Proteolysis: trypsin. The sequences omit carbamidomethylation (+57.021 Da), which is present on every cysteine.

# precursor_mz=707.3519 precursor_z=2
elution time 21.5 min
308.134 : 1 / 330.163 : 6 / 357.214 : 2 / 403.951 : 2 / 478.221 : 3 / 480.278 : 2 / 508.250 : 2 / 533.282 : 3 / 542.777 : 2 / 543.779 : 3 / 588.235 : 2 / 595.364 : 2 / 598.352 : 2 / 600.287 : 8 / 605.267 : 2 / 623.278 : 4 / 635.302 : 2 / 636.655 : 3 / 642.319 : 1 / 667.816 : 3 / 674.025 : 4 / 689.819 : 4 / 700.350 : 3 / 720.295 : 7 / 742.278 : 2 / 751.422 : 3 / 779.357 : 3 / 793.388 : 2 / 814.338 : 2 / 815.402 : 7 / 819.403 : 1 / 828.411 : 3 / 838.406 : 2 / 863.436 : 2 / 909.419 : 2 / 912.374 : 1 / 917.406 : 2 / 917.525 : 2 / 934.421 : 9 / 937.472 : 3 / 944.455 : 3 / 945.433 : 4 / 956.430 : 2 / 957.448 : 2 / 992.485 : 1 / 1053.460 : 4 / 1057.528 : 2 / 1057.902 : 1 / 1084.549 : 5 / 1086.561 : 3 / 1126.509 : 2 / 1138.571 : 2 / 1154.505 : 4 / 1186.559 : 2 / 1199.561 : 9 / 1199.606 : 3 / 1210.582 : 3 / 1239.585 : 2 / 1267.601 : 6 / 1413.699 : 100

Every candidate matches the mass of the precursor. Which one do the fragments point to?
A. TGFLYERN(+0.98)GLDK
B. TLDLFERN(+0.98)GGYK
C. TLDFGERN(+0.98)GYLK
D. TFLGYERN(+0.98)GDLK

TLDFGERN(+0.98)GYLK, option C. Number of matched b and y ions: 1 for A, 6 for B, 12 for C and 2 for D.

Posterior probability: 99%
What each peak is: 330.16 is b3, 480.28 is y4, 542.78 is y9++, 600.29 is y10++, 751.42 is y6, 819.40 is b7, 863.44 is y7-NH3, 917.41 is b8-NH3, 934.42 is b8, 937.47 is y8, 1084.55 is y9, 1126.51 is a10, 1154.51 is b10, 1199.56 is y10, 1267.60 is b11, 1413.70 is prec